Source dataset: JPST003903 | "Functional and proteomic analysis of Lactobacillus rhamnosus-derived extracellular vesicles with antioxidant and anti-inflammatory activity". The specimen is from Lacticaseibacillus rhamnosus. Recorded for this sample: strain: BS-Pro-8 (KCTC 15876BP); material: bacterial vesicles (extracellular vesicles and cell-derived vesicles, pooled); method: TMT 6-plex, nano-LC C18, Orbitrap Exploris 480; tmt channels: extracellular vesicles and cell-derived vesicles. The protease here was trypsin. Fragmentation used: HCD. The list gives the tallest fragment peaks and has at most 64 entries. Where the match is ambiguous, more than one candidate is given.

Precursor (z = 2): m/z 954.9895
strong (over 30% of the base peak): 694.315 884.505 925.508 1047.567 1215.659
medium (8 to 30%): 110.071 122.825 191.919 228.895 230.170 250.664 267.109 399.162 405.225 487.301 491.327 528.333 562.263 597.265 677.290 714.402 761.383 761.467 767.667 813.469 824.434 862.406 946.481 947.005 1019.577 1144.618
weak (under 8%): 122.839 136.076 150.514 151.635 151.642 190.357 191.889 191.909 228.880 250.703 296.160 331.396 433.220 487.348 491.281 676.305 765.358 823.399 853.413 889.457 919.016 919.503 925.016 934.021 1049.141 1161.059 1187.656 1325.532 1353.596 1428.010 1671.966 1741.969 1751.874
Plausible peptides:
1) [+229.1629]-GLQGEVAYPAPPTHEN - confident, 99%
Chemical formula: C82[13C]4H130N21[15N]O27; Calculated monoisotopic mass: 1907.9580 Da; Cleavages seen: 10 of 15; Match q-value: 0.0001; Protein match: TetR/AcrR family transcriptional regulator (E6L36_09995, A0A508Z0P4); Precursor neutral mass: 1907.964 Da
Marked peaks:
110.071 → immonium H
136.076 → immonium Y
230.170 → cleaved tag
267.109 → internal HE
296.160 → internal PPT
399.162 → y3
433.220 → internal PPTH
528.333 → b3
562.263 → internal PPTHE
597.265 → y5
676.305 → y6-H2O
677.290 → y6-NH3
694.315 → y6
714.402 → b5
765.358 → y7
813.469 → b6
824.434 → b14++
862.406 → y8
884.505 → b7
946.481 → precursor-NH3++
1019.577 → a8
1047.567 → b8
1144.618 → b9
1187.656 → a10
1215.659 → b10